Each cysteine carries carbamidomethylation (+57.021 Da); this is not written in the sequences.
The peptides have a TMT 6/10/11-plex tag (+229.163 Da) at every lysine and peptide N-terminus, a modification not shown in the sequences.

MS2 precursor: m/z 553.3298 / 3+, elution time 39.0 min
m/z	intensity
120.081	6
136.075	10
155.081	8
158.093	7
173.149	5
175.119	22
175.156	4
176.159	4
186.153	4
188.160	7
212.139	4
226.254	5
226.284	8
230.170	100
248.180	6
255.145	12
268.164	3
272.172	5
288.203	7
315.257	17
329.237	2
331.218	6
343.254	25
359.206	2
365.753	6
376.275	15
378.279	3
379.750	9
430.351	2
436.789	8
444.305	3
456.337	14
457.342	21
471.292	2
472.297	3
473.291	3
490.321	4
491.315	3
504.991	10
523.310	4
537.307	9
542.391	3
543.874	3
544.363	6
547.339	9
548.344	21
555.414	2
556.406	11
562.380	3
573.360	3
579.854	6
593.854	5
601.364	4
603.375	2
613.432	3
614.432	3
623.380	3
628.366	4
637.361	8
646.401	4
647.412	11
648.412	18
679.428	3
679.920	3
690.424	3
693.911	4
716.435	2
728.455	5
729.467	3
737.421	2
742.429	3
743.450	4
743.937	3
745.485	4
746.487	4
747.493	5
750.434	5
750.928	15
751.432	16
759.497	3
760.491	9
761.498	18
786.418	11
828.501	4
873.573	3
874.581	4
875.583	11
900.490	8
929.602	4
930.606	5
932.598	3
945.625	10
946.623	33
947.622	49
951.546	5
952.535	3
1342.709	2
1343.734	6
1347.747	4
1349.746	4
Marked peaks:
mz,ion
175.119,y1
272.172,y2
472.297,y4
900.490,y7
379.750,b3²⁺
537.307,b5²⁺
593.854,b6²⁺
637.361,b7²⁺
693.911,b8²⁺
742.429,b9²⁺
158.093,y1-NH3
255.145,y2-NH3
786.418,y6-NH3
628.366,b7-H2O²⁺
230.170,intact tag
Best candidate: GNKPW(diox)ISLPR, possible, 40%
Observed mass: 1656.968 Da

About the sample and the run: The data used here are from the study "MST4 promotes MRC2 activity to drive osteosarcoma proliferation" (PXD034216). Material from Homo sapiens was analysed. The peptides come from proteins digested with trypsin. MS2 spectra: HCD, acquired on Orbitrap Fusion.